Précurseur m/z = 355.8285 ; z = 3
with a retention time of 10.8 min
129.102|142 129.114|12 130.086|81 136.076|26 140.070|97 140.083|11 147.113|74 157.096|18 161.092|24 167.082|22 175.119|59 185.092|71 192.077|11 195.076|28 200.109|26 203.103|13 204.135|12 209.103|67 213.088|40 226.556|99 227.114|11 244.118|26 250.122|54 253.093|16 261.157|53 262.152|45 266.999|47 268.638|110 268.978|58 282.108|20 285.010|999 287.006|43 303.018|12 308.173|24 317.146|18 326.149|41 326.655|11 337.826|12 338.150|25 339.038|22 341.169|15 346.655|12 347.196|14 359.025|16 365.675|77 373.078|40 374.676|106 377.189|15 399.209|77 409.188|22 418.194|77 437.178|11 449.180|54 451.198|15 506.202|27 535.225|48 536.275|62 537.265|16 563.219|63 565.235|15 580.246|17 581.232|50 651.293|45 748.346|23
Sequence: ETSPDHHSR (prob. 99%)
Modifications: none
Monoisotopic mass: 1064.4635 Da
Precursor mass error: +0.1 ppm
Backbone bonds with an ion: 7 of 8
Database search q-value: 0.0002
Protein match: NAD-binding protein (FOMPIDRAFT_75701, S8FDM6)
Location: 156-164
Precursor neutral mass: 1064.464 Da
Order not fixed by the main ion series: E1-T2
Fragment assignments: 129.11 is imm R, 175.12 is y1, 200.11 is y3++, 203.10 is a2, 213.09 is b2-H2O, 250.12 is y6+++, 262.15 is y2, 268.64 is y4++, 317.15 is y5-H2O++, 326.15 is y5++, 365.68 is y6-H2O++, 374.68 is y6++, 399.21 is y3, 409.19 is y7-H2O++, 418.19 is y7++, 437.18 is b8-H2O++, 536.28 is y4, 651.29 is y5, 748.35 is y6

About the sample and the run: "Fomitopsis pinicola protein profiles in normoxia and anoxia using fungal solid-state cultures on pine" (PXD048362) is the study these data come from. The sample is from Fomitopsis pinicola. Proteolysis was carried out with trypsin. Source instrument: Orbitrap Exploris 480.